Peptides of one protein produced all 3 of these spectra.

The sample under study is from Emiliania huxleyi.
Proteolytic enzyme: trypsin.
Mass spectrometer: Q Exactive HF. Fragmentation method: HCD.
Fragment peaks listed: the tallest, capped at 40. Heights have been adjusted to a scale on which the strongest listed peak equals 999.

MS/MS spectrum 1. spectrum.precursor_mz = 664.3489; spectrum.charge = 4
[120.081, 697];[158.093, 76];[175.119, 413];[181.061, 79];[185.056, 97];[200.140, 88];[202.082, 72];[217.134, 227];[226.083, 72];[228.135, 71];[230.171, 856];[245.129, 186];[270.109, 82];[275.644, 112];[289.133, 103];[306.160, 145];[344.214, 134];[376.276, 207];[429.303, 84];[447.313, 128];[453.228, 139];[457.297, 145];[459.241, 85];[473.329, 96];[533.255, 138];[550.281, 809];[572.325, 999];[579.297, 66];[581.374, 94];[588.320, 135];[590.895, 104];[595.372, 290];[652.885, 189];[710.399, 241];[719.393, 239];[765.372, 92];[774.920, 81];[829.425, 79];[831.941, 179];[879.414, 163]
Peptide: (+229.16)-GGLDFLK(+229.16)DDENINSQPFMR - secure
Annotation:
b4: 572.325
cleaved tag: 230.171
y4: 550.281
F immonium: 120.081
y1: 175.119
b7^2+: 595.372
b9^2+: 710.399
b5: 719.393
int. PF-28: 217.134
b8^2+: 652.885
int. PF: 245.129
b11^2+: 831.941
y7: 879.414
b3: 457.297
y2: 306.160
y3: 453.228
y4-17: 533.255
int. K(+229.16)DD: 588.320
b2: 344.214
y4^2+: 275.644
y2-17: 289.133
y6: 765.372
int. NI-28: 200.140
a3: 429.303
b10^2+: 774.920
y1-17: 158.093
int. NS: 202.082
int. NI: 228.135

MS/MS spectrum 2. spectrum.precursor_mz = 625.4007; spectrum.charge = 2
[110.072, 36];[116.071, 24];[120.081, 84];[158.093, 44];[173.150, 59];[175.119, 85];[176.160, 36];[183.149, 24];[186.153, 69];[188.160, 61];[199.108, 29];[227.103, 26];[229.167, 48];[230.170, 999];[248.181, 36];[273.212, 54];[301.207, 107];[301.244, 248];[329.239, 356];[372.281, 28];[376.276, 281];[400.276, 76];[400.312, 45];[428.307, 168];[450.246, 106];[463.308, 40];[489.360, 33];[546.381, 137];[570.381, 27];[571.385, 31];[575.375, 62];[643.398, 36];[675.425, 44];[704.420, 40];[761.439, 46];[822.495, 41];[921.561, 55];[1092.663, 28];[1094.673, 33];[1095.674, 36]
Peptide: (+229.16)-VVFEGLK(+229.16) - secure
Annotation:
cleaved tag: 230.170
b1: 329.239
y1: 376.276
a1: 301.244
b2: 428.307
y3: 546.381
F immonium: 120.081
b3: 575.375
y6: 921.561
b5: 761.439
a2: 400.312
y4: 675.425
y5: 822.495
b4: 704.420
y2: 489.360

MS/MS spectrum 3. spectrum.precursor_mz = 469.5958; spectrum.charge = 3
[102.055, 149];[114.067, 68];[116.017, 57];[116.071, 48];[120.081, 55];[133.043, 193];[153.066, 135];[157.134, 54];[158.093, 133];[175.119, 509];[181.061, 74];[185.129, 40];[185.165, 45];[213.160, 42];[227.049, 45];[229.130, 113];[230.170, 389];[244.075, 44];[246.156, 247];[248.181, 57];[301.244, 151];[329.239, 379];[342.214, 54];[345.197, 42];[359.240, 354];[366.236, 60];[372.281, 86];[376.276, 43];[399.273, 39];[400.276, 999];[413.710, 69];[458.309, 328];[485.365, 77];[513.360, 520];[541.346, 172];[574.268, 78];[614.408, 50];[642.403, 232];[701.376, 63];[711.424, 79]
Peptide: (+229.16)-VALEC(+57.02)M(+15.99)VLAR - secure
Annotation:
b2: 400.276
b3: 513.360
y1: 175.119
cleaved tag: 230.170
b1: 329.239
y3: 359.240
y4: 458.309
y2: 246.156
b4: 642.403
C(cam) immonium: 133.043
y5-64: 541.346
a1: 301.244
E immonium: 102.055
y1-17: 158.093
y2-17: 229.130
a2: 372.281
a3: 485.365
y6-64: 701.376
int. AL-28: 157.134
y3-17: 342.214
a4: 614.408
int. VL-28: 185.165
int. VL: 213.160
int. AL: 185.129

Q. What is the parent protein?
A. Ribulose bisphosphate carboxylase large chain (rbcL, Q4G3F4).

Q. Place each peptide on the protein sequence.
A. VVFEGLK (192-198), GGLDFLKDDENINSQPFMR (199-217), VALECMVLAR (425-434).

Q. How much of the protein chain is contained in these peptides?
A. 36 out of 488 residues (7%).